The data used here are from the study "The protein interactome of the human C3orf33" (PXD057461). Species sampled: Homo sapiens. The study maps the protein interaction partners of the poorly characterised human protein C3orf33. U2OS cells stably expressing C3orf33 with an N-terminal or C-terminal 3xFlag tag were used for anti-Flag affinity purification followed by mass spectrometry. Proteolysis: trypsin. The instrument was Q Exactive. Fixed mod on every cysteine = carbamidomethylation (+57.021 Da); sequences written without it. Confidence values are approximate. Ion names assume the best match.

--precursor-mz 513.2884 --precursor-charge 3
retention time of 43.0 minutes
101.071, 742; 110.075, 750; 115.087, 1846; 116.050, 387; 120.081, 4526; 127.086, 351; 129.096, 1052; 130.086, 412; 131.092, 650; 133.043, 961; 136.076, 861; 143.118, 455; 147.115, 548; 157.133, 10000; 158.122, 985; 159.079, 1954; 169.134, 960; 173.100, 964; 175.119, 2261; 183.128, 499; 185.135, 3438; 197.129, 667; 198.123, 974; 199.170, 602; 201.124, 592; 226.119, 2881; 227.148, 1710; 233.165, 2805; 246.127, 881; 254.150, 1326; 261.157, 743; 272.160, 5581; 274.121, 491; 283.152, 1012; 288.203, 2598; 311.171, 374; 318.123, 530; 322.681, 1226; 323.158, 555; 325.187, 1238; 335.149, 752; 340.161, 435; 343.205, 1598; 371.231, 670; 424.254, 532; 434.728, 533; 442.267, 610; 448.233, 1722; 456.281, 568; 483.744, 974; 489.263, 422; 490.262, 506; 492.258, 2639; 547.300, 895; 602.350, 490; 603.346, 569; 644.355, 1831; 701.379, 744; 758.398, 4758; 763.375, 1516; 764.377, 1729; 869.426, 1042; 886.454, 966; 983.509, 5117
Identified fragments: 175.119: y1; 335.149: y2; 448.233: y3; 547.300: y4; 644.355: y5; 322.681: y5^2+; 701.379: y6; 758.398: y7; 886.454: y8; 983.509: y9; 492.258: y9^2+; 272.160: b3; 456.281: b5; 318.123: y2-NH3; 869.426: y8-NH3; 483.744: y9-NH3^2+; 254.150: b3-H2O; 325.187: b4-H2O; 157.133: a2; 169.134: VP-CO internal; 197.129: VP internal; 198.123: PQ-CO internal; 201.124: IS internal; 226.119: PQ internal; 246.127: LC-CO internal; 274.121: LC internal; 311.171: GGPV internal; 340.161: PQGG internal; 371.231: SALV internal; 101.071: imm Q; 133.043: imm C(cam)
Suggested sequence: AISALVPQGGPVLCR (prob. 0.99)
Modifications: only the fixed ones
Formula: C67H116N20O19S
Matched intensity: 59%
Cleavages seen: 11 of 14
Protein: Metastasis-associated protein MTA1 (MTA1, Q13330)
Protein positions: 268-282